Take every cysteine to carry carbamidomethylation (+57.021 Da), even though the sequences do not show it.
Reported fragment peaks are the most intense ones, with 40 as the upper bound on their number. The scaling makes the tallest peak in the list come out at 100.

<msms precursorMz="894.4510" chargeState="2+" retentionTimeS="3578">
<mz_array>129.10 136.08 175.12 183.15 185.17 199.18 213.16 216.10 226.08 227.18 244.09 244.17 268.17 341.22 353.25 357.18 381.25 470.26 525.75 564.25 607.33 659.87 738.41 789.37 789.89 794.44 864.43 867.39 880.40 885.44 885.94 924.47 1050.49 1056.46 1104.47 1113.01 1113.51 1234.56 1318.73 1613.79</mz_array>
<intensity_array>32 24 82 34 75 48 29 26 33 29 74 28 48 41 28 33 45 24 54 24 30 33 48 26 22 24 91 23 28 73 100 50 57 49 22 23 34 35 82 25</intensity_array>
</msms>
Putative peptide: PLGLLEDADQERFER, confident
Chemical formula: C77H122N22O27
Theoretical neutral mass: 1786.8850 Da
Precursor mass error: +1.4 ppm
Matched intensity: 57%
Cleavages seen: 7 of 14
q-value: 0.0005
Measured neutral mass: 1786.887 Da
Cleavage: one end was not made by the enzyme
Residues whose order the peaks leave open: P1-L2, L5-D7, A8-D9, Q10-E11, R12-E14
Fragment matches: 175.12 -> y1, 607.33 -> y4, 864.43 -> y6, 1050.49 -> y8, 525.75 -> y8++, 789.37 -> y13++, 268.17 -> b3, 381.25 -> b4, 738.41 -> b7, 924.47 -> b9, 1613.79 -> b14, 183.15 -> a2, 353.25 -> a4, 885.44 -> p-H2O++, 885.94 -> p-NH3++, 199.18 -> int(LL-CO), 216.10 -> int(DQ-CO), 227.18 -> int(LL), 244.09 -> int(DQ)

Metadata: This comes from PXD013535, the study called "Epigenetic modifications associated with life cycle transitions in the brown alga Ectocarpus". Biological source: Ectocarpus siliculosus. Conditions of this sample: strain: Ec32; material: histones from isolated nuclei; extract: acid-extracted histones, SDS-PAGE gel band, protease digest. Protein cleavage by trypsin. Fragmentation: HCD; instrument: Q Exactive HF-X.